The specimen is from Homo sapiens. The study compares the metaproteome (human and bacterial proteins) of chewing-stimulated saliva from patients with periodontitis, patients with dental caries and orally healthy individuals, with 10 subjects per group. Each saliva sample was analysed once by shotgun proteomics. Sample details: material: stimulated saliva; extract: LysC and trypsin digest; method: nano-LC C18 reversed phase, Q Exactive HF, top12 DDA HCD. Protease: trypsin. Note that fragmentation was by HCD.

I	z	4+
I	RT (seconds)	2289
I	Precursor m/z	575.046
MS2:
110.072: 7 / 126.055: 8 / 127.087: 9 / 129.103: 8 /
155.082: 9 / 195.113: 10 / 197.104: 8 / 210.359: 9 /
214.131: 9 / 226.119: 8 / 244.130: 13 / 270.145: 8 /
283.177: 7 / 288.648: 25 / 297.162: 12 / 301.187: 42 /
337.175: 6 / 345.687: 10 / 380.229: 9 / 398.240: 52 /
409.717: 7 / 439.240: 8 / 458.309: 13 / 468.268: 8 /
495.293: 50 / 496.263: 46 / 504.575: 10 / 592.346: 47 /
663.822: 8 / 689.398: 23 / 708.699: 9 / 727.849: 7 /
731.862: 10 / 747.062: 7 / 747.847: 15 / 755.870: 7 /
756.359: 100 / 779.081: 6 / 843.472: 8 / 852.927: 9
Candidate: GRPQGPPQQGGHQ(deam)QGPPPPPPGK [40%] or GRPQGPPQQ(deam)GGHQQGPPPPPPGK [30%] or GRPQGPPQ(deam)QGGHQQGPPPPPPGK [15%] or GRPQGPPQQGGHQQ(deam)GPPPPPPGK [10%]
Assigned peaks, assuming the first:
| m/z | ion |
|---|---|
| 110.072 | immonium H |
| 127.087 | int. GP-CO |
| 129.103 | y1-H2O |
| 155.082 | int. GP |
| 195.113 | int. PP |
| 197.104 | b2-NH3 |
| 214.131 | b2 |
| 226.119 | int. PQ |
| 283.177 | y3-H2O |
| 288.648 | b6-NH3²⁺ |
| 297.162 | b6²⁺ |
| 301.187 | y3 |
| 337.175 | b7-NH3²⁺ |
| 345.687 | b7²⁺ |
| 380.229 | y4-H2O |
| 398.240 | y4 |
| 409.717 | b8²⁺ |
| 439.240 | b4 |
| 468.268 | a5 |
| 495.293 | y5 |
| 496.263 | b5 |
| 504.575 | b15³⁺ |
| 592.346 | y6 |
| 663.822 | b13²⁺ |
| 689.398 | y7 |
| 727.849 | b14²⁺ |
| 731.862 | y15-NH3²⁺ |
| 747.847 | b15-NH3²⁺ |
| 756.359 | b15²⁺ |
| 843.472 | y9 |
| 852.927 | y17²⁺ |